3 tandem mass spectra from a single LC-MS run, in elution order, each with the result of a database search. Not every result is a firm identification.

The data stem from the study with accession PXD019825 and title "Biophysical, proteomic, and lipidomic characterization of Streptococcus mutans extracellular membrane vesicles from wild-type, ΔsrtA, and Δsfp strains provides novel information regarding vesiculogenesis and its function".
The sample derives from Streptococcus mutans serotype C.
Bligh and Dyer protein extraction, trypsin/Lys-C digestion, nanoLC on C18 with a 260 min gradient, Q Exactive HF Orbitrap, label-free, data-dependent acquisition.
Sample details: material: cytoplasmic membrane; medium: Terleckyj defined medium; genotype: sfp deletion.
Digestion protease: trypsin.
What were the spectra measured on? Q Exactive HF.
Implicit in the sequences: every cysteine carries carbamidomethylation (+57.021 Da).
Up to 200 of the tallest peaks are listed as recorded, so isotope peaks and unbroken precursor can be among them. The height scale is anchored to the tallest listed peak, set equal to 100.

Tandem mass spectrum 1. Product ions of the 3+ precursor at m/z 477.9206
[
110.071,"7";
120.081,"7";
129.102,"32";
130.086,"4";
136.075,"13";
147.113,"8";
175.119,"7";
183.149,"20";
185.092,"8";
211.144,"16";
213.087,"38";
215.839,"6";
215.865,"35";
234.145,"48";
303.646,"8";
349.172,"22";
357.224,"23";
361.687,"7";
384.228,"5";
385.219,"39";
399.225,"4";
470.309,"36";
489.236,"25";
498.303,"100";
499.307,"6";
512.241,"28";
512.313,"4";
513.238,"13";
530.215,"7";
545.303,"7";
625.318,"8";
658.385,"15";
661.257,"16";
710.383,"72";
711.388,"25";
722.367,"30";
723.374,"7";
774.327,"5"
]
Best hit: REVLPDPLYN(deam)SK [99%]
Theoretical neutral mass: 1430.7405 Da; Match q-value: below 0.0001; Species: Streptococcus mutans
Ions assigned: b4 (498.303) | b6 (710.383) | y2 (234.145) | b3 (385.219) | int(PD) (213.087) | a4 (470.309) | y1-18 (129.102) | y6 (722.367) | b6 M+1 (711.388) | int(DPLY) (489.236) | a3 (357.224) | y3 (349.172) | int(LP-28) (183.149) | int(LP) (211.144) | imm(Y) (136.075) | y5 (625.318) | y1 (147.113) | int(PD-28) (185.092) | y6^2+ (361.687) | y6 M+1 (723.374) | b4 M+1 (499.307) | y1-17 (130.086)

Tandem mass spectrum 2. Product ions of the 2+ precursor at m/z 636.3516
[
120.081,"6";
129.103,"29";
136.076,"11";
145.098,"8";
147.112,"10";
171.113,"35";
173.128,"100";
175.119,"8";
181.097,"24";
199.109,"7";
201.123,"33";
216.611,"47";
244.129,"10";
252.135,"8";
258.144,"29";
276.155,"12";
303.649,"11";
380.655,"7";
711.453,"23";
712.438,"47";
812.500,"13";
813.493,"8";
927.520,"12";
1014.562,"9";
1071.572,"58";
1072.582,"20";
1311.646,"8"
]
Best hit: SLGSN(deam)TPINIVR [80%]; else SLGSNTPIN(deam)IVR [15%]
Too few site-determining ions to place the modification firmly.
Species: Streptococcus mutans
Ions assigned (first sequence): a2 (173.128) | y10 (1071.572) | int(LG) (171.113) | b2 (201.123) | b3 (258.144) | int(TP-18) (181.097) | y6 (711.453) | y10 M+1 (1072.582) | y7 (812.500) | y8 (927.520) | y9 (1014.562) | y1 (175.119) | int(TP) (199.109)

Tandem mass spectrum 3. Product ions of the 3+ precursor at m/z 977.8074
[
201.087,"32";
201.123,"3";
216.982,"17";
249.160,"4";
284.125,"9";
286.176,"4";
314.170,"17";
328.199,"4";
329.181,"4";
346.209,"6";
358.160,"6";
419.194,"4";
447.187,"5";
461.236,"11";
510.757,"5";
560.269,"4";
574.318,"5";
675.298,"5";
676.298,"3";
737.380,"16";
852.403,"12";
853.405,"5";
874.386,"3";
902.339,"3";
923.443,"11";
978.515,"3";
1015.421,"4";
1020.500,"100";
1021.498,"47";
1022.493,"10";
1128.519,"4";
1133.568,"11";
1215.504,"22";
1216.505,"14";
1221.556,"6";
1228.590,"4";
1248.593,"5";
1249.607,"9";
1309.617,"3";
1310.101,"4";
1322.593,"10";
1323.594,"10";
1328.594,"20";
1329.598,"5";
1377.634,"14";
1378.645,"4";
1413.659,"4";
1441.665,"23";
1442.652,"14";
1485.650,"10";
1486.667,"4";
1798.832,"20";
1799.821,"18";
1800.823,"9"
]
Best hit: AEIYTNDLGTDILIEDIPADYLDQAK + a sodium ion in place of a proton (+21.982 Da) (site open) [90%]
Species: Streptococcus mutans
Ions assigned: y9 (1020.500) | y9 M+1 (1021.498) | b2 (201.087) | b13 (1441.665) | b11 (1215.504) | b12 (1328.594) | b16 (1798.832) | b16 M+1 (1799.821) | b3 (314.170) | y6 (737.380) | b11 M+1 (1216.505) | y12 (1377.634) | y7 (852.403) | y8 (923.443) | y4 (461.236) | y10 (1133.568) | y9 M+2 (1022.493) | int(PAD) (284.125) | b16 M+2 (1800.823) | y3 (346.209) | int(IED) (358.160) | y11 (1248.593) | b6-17 (675.298) | b12 M+1 (1329.598) | int(PADY) (447.187) | y9^2+ (510.757) | y7 M+1 (853.405) | y5 (574.318) | y12 M+1 (1378.645) | a3 (286.176) | b5-18 (560.269) | y3-18 (328.199) | y3-17 (329.181) | b6-17 M+1 (676.298) | y23^2+ (1309.617) | y2-17 (201.123)